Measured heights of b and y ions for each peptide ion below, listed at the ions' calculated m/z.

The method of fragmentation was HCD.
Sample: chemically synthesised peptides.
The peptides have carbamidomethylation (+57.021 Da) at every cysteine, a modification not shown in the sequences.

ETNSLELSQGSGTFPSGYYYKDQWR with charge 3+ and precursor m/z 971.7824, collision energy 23
175.119 12 y1
432.173 12 b4
489.257 12 y3
545.257 12 b5
674.299 12 b6
731.841 50 y11 2+
805.375 25 y12 2+
884.410 25 y14 2+
927.926 12 y15 2+
956.437 50 y16 2+
1020.466 25 y17 2+
1063.982 100 y18 2+
1120.524 62 y19 2+
1185.045 75 y20 2+
1241.587 25 y21 2+
1278.590 12 y9
1462.675 25 y11

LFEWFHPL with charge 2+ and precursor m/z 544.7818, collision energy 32
229.155 58 y2
261.160 62 b2
366.214 67 y3
513.282 26 y4
699.361 48 y5
828.404 100 y6
975.472 44 y7

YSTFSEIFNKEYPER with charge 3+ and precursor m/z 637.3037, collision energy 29
175.119 12 y1
251.103 24 b2
401.214 31 y3
411.211 4 y6 2+
468.233 7 y7 2+
541.767 16 y8 2+
564.278 36 y4
598.309 22 y9 2+
662.830 14 y10 2+
693.320 30 y5
706.346 84 y11 2+
779.880 62 y12 2+
821.415 23 y6
830.404 100 y13 2+
873.920 85 y14 2+
935.458 23 y7
1082.526 41 y8
1195.611 12 y9
1324.653 6 y10
1346.626 1 b11
1411.685 8 y11

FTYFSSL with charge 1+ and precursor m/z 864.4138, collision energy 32
132.102 13 y1
219.134 97 y2
249.123 100 b2
306.166 42 y3
412.187 100 b3
453.234 10 y4
559.255 13 b4
616.298 10 y5

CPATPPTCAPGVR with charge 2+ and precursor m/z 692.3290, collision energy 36
175.119 5 y1
258.091 11 b2
329.128 36 b3
428.262 9 y4
429.219 7 y8 2+
430.175 12 b4
477.745 25 y9 2+
499.299 2 y5
527.228 6 b5
659.329 6 y6
760.377 6 y7
857.430 22 y8
954.483 100 y9
1055.530 11 y10
1126.567 9 y11

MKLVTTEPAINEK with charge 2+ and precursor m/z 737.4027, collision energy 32
147.113 20 y1
260.143 51 b2
276.155 7 y2
373.227 55 b3
390.198 35 y3
472.295 18 b4
503.282 12 y4
573.343 3 b5
671.372 100 y6
671.882 11 y12 2+
800.415 18 y7
803.433 8 b7
901.463 29 y8
971.523 6 b9
1002.510 80 y9
1101.579 54 y10
1214.663 47 y11

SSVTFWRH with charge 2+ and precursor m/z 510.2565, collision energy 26
156.077 17 y1
175.071 16 b2
274.140 7 b3
312.178 9 y2
323.166 4 y4 2+
373.690 25 y5 2+
375.187 13 b4
423.224 34 y6 2+
432.722 1 b7 2+
466.741 14 y7 2+
498.257 40 y3
522.256 1 b5
645.326 52 y4
746.373 100 y5
845.442 21 y6
864.436 18 b7
932.474 2 y7

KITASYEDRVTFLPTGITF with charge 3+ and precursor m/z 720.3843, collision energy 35
166.086 67 y1
242.186 8 b2
267.134 100 y2
343.234 3 b3
414.271 3 b4
501.303 2 b5
532.772 2 b9 2+
582.306 2 b10 2+
632.830 8 b11 2+
635.340 5 y6
664.366 1 b6
706.364 31 b12 2+
762.906 52 b13 2+
793.409 1 b7
811.433 4 b14 2+
861.957 4 b15 2+
890.467 24 b16 2+
947.009 4 b17 2+
1264.653 1 b11
1411.722 3 b12
1524.806 6 b13

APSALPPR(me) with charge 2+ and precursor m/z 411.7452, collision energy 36
169.097 21 b2
189.135 49 y1
256.129 35 b3
286.187 9 y2
327.166 6 b4
376.227 4 y7 2+
383.240 83 y3
496.324 29 y4
567.361 41 y5
654.393 100 y6
751.446 5 y7